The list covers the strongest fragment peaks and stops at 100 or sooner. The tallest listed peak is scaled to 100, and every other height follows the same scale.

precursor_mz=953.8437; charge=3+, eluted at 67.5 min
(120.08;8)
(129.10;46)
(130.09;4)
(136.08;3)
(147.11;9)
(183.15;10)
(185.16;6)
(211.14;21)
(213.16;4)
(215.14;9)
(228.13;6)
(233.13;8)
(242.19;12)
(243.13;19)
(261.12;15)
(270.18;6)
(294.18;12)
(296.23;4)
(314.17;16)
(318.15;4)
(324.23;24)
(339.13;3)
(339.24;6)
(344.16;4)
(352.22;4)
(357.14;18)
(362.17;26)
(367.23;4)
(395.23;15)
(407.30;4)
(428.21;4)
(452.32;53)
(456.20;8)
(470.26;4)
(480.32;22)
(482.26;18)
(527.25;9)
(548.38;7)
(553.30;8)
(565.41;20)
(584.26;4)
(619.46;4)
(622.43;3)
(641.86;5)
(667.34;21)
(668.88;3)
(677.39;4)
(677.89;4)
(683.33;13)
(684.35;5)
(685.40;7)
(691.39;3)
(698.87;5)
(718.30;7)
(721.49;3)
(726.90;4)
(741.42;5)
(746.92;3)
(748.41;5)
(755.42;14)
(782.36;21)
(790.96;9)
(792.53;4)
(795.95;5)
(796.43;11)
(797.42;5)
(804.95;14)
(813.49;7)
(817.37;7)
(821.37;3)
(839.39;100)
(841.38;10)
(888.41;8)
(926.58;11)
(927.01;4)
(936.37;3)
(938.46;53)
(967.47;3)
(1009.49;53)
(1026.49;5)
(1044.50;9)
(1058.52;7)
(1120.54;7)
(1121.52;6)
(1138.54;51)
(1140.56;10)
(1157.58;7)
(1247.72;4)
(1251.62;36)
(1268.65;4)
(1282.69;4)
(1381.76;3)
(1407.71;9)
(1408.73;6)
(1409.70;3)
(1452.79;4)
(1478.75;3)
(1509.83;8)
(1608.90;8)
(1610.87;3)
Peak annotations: 147.11 = y1; 294.18 = y2; 395.23 = y3; 482.26 = y4; 553.30 = y5; 667.34 = y6; 782.36 = y7; 839.39 = y8; 938.46 = y9; 1009.49 = y10; 1138.54 = y11; 1251.62 = y12; 1407.71 = y14; 1478.75 = y15; 967.47 = y20++; 242.19 = b2; 339.24 = b3; 452.32 = b4; 565.41 = b5; 926.58 = b8; 1282.69 = b12; 641.86 = b12++; 1381.76 = b13; 691.39 = b13++; 1452.79 = b14; 726.90 = b14++; 1509.83 = b15; 755.42 = b15++; 1608.90 = b16; 804.95 = b16++; 129.10 = y1-H2O; 130.09 = y1-NH3; 821.37 = y8-H2O; 1120.54 = y11-H2O; 1121.52 = y11-NH3; 548.38 = b5-NH3; 795.95 = b16-H2O++; 796.43 = b16-NH3++; 183.15 = PL-CO internal; 185.16 = VI-CO internal; 211.14 = PL internal; 213.16 = VI internal; 215.14 = IE-CO internal; 228.13 = VAG internal; 233.13 = PY-CO internal; 243.13 = IE internal; 261.12 = PY internal; 270.18 = GVI internal; 314.17 = IEA internal; 324.23 = PLL internal; 344.16 = PYT-H2O internal; 357.14 = PGSD internal; 362.17 = PYT internal; 527.25 = PGSDVA internal; 120.08 = imm(F); 136.08 = imm(Y)
Match: IKPLLPYTPGSDVAGVIEAVGDNASTFK (99%)
Modified residues: none
Formula: C130H207N31O41
Precursor error: +0.9 ppm
Share of listed intensity explained: 78%
Cleavages seen: 21 of 27
Source protein: Enoyl reductase (ER) domain-containing protein (CRYZ, A0ABI7XTE9)
Protein's organism: Felis catus

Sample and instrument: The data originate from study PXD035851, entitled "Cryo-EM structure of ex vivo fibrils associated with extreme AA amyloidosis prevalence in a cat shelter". Sample species: Felis catus. AA amyloid fibrils were extracted post-mortem from the kidney of a domestic short hair cat that died of renal failure in a shelter with high AA amyloidosis prevalence. The fibril extract was analysed by cryo-EM for structure and by LC-MS/MS to identify the fibril protein (serum amyloid A). There is a single proteomics run and no comparison groups. Sample conditions: strain: domestic short hair; material: kidney; health: AA amyloidosis with renal failure; setting: animal shelter. The enzyme used for digestion was trypsin. MS instrument: Q Exactive | fragmentation: HCD.